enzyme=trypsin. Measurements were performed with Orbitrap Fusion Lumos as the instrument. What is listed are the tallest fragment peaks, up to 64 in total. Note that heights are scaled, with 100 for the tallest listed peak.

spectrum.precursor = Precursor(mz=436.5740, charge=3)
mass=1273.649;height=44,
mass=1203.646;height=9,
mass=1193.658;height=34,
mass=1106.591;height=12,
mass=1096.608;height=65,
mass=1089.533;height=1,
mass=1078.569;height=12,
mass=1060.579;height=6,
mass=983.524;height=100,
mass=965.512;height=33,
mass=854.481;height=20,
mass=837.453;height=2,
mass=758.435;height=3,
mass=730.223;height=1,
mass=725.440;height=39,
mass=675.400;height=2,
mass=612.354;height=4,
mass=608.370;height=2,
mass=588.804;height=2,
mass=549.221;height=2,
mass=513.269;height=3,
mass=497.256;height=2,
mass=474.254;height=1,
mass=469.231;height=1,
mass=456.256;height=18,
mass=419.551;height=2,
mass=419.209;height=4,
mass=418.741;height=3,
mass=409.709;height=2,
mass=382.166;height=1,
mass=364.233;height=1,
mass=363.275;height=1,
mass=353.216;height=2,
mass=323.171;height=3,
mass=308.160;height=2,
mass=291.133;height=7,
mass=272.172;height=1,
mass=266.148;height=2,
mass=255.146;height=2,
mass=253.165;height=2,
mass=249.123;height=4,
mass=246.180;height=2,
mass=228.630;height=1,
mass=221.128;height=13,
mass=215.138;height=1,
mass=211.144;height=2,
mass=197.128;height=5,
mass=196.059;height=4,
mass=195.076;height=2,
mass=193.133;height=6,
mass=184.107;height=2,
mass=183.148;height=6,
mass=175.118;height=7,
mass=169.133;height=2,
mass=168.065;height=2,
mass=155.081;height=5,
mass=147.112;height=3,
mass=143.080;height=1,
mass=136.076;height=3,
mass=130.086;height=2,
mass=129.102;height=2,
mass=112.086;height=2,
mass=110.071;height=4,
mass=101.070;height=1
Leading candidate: NPLEELRPSPR
Est. probability: 0.99
Alternative assignments: none
Mass error: +0.6 ppm; Backbone bonds with an ion: 9 of 10; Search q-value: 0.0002; Observed mass: 1306.700 Da
Identified fragments: y1 175.12; y2 272.17; y4 456.26; y4 2+ 228.63; y5 612.35; y6 725.44; y7 854.48; y8 983.52; y9 1096.61; y10 1193.66; y2-NH3 255.15; y7-NH3 837.45; y7-H2O 2+ 418.74; y8-H2O 965.51; b2-NH3 195.08; b3-NH3 308.16; a2 184.11; internal PL-CO 183.15; internal PL 211.14; internal PLEE 469.23; imm. R-NH3 112.09